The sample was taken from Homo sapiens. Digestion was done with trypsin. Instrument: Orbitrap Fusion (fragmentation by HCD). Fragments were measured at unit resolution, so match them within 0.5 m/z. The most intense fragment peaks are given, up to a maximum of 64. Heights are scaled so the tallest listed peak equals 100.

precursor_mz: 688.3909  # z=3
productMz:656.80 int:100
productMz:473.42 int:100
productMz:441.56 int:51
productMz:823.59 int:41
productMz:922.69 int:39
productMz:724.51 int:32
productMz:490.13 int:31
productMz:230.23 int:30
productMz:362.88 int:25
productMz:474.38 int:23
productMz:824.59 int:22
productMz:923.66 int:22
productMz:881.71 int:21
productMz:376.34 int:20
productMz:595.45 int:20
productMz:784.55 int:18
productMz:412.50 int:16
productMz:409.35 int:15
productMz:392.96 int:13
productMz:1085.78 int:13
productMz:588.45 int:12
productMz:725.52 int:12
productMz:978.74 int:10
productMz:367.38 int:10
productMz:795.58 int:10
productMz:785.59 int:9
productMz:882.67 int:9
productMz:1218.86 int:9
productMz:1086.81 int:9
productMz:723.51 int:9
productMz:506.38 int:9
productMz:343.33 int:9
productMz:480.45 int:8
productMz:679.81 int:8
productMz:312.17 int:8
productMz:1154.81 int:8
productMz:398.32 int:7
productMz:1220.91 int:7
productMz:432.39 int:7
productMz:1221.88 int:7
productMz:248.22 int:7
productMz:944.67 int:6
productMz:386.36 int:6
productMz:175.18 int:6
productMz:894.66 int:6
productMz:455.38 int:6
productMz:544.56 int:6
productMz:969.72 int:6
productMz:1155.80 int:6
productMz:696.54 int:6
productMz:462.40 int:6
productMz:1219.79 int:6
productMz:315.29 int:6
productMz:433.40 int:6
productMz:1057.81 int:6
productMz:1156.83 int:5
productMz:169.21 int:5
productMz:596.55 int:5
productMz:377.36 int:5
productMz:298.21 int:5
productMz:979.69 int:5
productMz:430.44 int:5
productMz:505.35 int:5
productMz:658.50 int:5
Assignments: y1 +K[TMT6plex] (376.34), y2 +P (473.42), y3 +D (588.45), y5 +PV (784.55), y5++ (392.96), y6 +P (881.71), y6++ (441.56), y7 +P (978.74), y7++ (490.13), b1 +[TMT6plex]-H (367.38), b2 +I (480.45), b3 +D (595.45), b3++ (298.21), b4 +E (724.51), b4++ (362.88), b5 +V (823.59), b5++ (412.50), b6 +V (922.69), b7 +Y (1085.78), y2-H2O (455.38), a4 (696.54), a5 (795.58), a6 (894.66), y1 iso1 (377.36), y2 iso1 (474.38), b3 iso1 (596.55), b4 iso1 (725.52), y5 iso1 (785.59), b5 iso1 (824.59), y6 iso1 (882.67), b6 iso1 (923.66), y7 iso1 (979.69), b7 iso1 (1086.81)
Match: [TMT6plex]-HIDEVVYPPPVDPK[TMT6plex]
Conf.: 99%
Next best: none
Chemical formula: C91[13C]8H153N19[15N]2O26
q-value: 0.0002
From protein: Fatty acyl-CoA reductase 1 (FAR1, Q8WVX9)
Protein positions: 162-175
Organism: Homo sapiens
Neutral mass: 2062.151 Da